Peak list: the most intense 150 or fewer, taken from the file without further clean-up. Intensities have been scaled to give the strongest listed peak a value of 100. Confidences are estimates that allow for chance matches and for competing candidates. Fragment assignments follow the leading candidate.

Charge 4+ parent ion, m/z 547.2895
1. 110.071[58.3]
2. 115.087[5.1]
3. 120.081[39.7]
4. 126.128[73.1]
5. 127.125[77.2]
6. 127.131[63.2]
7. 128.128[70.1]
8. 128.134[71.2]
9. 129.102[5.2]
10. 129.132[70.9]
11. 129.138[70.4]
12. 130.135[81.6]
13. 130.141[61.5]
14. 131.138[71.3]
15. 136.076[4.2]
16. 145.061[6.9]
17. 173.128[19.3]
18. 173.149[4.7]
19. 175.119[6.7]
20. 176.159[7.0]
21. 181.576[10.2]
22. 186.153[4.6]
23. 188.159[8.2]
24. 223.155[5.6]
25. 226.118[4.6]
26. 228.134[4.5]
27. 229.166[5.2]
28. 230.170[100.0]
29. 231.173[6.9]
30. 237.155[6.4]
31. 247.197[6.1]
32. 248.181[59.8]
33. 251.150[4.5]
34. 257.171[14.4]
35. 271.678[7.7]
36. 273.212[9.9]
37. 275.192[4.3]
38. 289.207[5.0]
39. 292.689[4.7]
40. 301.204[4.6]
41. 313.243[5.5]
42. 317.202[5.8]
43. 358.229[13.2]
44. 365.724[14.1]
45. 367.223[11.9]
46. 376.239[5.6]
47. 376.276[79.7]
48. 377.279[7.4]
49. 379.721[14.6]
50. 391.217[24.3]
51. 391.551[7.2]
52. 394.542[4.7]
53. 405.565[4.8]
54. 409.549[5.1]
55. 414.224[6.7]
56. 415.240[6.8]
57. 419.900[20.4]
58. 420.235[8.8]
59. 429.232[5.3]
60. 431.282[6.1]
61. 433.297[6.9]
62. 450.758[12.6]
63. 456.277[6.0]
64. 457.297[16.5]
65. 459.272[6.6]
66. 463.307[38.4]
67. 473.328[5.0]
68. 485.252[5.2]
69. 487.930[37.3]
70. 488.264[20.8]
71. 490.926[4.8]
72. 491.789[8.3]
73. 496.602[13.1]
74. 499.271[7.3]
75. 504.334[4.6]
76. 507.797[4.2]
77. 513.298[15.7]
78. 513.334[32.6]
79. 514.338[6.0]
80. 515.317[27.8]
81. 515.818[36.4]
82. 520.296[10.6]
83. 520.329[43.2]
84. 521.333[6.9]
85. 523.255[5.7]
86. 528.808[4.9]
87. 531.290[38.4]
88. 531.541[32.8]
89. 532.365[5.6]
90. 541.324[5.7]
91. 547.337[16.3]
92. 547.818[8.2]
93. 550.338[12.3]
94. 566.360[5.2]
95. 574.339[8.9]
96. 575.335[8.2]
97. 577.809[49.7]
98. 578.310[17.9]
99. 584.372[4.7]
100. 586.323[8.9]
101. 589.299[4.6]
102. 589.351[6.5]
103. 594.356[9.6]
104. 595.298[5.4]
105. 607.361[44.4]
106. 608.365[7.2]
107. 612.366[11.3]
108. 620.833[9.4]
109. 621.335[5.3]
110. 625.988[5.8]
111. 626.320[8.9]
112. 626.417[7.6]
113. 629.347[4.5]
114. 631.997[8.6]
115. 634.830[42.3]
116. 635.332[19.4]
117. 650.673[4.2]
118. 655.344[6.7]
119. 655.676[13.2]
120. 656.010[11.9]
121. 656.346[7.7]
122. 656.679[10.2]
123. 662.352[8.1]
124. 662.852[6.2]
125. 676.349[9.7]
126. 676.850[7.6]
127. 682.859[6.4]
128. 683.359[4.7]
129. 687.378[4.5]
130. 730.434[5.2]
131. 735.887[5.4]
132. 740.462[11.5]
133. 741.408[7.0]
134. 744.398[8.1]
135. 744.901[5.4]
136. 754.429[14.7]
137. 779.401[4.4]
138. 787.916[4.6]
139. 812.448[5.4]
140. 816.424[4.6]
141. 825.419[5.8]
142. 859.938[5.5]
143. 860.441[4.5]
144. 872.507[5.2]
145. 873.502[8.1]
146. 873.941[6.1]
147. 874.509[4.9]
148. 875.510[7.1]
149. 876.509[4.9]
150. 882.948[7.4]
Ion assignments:
| m/z | ion |
|---|---|
| 120.081 | Imm-F |
| 126.128 | reporter ion |
| 127.125 | reporter ion |
| 127.131 | reporter ion |
| 128.128 | reporter ion |
| 128.134 | reporter ion |
| 129.132 | reporter ion |
| 129.138 | reporter ion |
| 130.135 | reporter ion |
| 130.141 | reporter ion |
| 131.138 | reporter ion |
| 223.155 | y2-H2O++ |
| 230.170 | cleaved tag |
| 231.173 | cleaved tag isotope |
| 237.155 | b2++ |
| 289.207 | a1 |
| 317.202 | b1 |
| 376.276 | y1 |
| 377.279 | y1 isotope |
| 379.721 | b5++ |
| 391.217 | b9+++ |
| 391.551 | b9+++ isotope |
| 415.240 | b6++ |
| 429.232 | b10+++ |
| 450.758 | b7++ |
| 456.277 | b2-NH3 |
| 463.307 | y2 |
| 513.298 | b3-NH3 |
| 520.296 | b8-NH3++ |
| 520.329 | y3 |
| 521.333 | y3 isotope |
| 528.808 | b8++ |
| 531.290 | precursor-CH4SO++++ |
| 531.541 | precursor-CH4SO++++ isotope |
| 577.809 | b9-NH3++ |
| 578.310 | b9-NH3++ isotope |
| 586.323 | b9++ |
| 589.351 | y4-H2O |
| 607.361 | y4 |
| 608.365 | y4 isotope |
| 612.366 | b4-NH3 |
| 634.830 | b10-NH3++ |
| 635.332 | b10-NH3++ isotope |
| 741.408 | b5-NH3 |
| 754.429 | y5 |
| 812.448 | b6-NH3 |
What it could be:
  (tmt)-SRGVEAARDNM(ox)FSGSK(tmt): 99%
Calculated mass: 2185.1315 Da; Precursor mass error: -1.2 ppm

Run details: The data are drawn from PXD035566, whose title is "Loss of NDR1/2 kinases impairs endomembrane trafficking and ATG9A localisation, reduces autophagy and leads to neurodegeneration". Sample source (organism): Mus musculus. Recorded for this sample: strain: C57BL/6J background; material: hippocampus; time: postnatal day 20; extract: total proteome (phospho-enrichment flow-through), high-pH reversed-phase fraction; tmt mix: 5 control and 5 Ndr1/2 double knockout hippocampi; fraction: high-pH fraction 4. Protein cleavage by trypsin. Mass spectrometer: Orbitrap Eclipse. Fragmentation method: HCD.